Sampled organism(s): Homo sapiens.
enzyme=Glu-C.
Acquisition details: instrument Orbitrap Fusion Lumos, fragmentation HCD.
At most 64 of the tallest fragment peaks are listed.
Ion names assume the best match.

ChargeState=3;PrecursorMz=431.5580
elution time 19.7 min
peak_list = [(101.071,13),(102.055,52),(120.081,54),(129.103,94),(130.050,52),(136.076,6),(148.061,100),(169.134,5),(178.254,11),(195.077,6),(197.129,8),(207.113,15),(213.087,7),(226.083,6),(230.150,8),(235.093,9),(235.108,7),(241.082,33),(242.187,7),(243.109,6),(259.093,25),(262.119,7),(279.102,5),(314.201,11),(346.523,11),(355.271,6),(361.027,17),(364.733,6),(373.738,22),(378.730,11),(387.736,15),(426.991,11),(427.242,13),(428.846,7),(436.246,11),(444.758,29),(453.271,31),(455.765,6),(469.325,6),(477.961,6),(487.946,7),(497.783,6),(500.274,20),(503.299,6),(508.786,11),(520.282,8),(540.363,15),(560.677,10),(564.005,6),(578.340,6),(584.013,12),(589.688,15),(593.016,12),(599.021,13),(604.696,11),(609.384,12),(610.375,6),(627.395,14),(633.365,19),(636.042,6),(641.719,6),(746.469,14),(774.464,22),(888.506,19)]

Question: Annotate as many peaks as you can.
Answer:
- y1, 148.061
- b4, 469.325
- b5, 540.363
- b6, 627.395
- b6++, 314.201
- b7, 774.464
- b7++, 387.736
- b8, 888.506
- b8++, 444.758
- b9++, 508.786
- y1-H2O, 130.050
- y2-H2O, 259.093
- b6-H2O, 609.384
- b7-H2O++, 378.730
- b8-NH3++, 436.246
- b9-NH3++, 500.274
- a7, 746.469
- int. SF-CO, 207.113
- int. SF, 235.108
- int. NQ, 243.109
- int. FN, 262.119
- Q immonium, 101.071
- E immonium, 102.055
- F immonium, 120.081

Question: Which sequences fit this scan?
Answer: KRALASFNQEE
Match confidence: 99%

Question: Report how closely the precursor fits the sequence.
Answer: With a calculated m/z of 431.5580, the error comes to +0.1 ppm.

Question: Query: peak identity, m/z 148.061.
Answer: Identity of m/z 148.061: y1 - the last residue (E), charge 1+.

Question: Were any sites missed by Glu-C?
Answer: 1 missed: after E10.

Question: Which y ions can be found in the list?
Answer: y1.